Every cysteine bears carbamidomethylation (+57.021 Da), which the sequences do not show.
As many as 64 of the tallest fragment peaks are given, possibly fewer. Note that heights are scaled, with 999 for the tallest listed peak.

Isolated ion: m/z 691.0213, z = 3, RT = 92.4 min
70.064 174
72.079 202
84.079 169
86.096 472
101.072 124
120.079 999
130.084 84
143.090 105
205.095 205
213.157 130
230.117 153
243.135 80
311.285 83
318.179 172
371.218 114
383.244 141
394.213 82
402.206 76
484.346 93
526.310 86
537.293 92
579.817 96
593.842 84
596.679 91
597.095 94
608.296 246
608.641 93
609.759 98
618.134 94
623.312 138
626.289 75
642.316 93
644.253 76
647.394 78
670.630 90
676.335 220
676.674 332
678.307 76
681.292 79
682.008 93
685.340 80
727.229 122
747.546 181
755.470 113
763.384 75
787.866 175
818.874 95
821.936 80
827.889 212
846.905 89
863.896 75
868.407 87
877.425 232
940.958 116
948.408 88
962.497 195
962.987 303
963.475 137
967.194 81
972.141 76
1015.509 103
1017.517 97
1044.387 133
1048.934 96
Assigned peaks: -
Match: not identified
Precursor neutral mass: 2070.042 Da

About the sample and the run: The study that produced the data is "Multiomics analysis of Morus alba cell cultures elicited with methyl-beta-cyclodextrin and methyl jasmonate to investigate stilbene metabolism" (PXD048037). The sample under study is from Morus alba. Recorded for this sample: material: suspension culture cells; extract: total protein, phenol extraction, tryptic digest; time: 24 h. Protease: trypsin. Spectra were recorded on 6550 iFunnel Q-TOF LC/MS using CID fragmentation.